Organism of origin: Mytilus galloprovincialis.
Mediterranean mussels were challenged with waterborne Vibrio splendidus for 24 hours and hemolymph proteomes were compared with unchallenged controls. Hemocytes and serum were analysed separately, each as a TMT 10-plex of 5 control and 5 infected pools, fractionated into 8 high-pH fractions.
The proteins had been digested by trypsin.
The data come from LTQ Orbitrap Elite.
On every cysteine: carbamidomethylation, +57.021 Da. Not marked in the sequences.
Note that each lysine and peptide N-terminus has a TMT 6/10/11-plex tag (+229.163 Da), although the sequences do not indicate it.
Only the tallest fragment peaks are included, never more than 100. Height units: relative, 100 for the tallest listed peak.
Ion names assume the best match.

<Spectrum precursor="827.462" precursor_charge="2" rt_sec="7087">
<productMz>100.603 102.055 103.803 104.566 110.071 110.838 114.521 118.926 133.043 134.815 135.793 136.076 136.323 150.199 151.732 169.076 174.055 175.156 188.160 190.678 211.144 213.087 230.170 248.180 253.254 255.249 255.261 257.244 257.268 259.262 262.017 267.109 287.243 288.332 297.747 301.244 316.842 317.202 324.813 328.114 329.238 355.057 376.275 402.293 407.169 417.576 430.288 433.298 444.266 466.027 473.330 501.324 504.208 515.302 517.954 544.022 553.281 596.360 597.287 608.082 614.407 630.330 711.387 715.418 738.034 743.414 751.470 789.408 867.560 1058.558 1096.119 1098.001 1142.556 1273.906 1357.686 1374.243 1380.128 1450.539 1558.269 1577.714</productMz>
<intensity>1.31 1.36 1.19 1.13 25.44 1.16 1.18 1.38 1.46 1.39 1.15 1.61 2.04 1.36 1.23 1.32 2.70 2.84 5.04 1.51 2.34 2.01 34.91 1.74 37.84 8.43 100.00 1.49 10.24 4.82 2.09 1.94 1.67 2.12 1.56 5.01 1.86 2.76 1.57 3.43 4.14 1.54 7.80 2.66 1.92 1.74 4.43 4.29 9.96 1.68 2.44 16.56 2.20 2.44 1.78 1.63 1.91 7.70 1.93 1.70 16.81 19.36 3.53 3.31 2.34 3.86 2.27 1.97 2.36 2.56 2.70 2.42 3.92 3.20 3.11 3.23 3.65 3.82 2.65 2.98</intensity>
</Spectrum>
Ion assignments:
  376.275 y1+
  433.298 y2+
  596.360 y3+
  711.387 y4+
  329.238 b1+
  444.266 b2+
  515.302 b3+
  630.330 b4+
  743.414 b5+
  1058.558 b8+
  301.244 a1+
  715.418 a5+
  136.076 immonium Y
  230.170 intact tag
Proposed sequence: VDADLTVDYGK (high)
Elemental formula: C68[13C]8H122N14[15N]2O24
Calculated monoisotopic mass: 1652.9027 Da
Intensity explained: 24%
Cleavages seen: 9 of 10
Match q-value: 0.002
From protein: Vitellogenin domain-containing protein (MGAL_10B068583, A0A8B6DJL7)
Position in protein: 1195-1205
Observed mass: 1652.909 Da
Order not fixed by the main ion series: T6-V7